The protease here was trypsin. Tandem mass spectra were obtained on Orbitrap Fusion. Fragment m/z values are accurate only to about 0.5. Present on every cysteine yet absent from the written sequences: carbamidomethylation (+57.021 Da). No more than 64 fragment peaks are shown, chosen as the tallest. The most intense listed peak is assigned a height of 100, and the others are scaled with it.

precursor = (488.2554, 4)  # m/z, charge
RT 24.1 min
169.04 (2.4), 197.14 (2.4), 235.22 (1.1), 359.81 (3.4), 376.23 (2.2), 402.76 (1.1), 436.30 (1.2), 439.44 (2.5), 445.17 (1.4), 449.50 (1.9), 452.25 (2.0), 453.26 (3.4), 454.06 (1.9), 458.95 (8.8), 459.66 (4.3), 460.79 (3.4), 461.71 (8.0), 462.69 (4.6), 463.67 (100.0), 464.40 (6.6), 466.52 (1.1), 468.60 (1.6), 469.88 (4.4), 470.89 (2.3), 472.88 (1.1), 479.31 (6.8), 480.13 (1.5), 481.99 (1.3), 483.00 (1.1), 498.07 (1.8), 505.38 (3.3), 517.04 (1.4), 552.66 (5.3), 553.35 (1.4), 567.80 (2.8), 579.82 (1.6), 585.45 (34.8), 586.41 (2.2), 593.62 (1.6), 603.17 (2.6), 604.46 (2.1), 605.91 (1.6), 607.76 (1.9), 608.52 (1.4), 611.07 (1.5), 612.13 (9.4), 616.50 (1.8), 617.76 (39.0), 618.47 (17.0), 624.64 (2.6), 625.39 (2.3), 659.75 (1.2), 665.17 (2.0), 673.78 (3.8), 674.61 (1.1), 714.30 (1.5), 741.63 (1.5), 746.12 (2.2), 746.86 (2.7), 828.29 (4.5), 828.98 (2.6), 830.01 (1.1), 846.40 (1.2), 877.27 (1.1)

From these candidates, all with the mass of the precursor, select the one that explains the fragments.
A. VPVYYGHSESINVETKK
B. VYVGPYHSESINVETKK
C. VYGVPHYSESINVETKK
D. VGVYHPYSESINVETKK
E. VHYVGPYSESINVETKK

The peptide is VPVYYGHSESINVETKK (A). b and y ions that find a matching peak: 21 for A, 13 for B, 13 for C, 12 for D and 12 for E.

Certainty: 0.99
Labelled peaks: 376.23 = y3 | 505.38 = y4 | 359.81 = y6++ | 567.80 = y10++ | 585.45 = y15+++ | 617.76 = y16+++ | 197.14 = b2 | 452.25 = b8++ | 612.13 = y16-H2O+++ or y16-NH3+++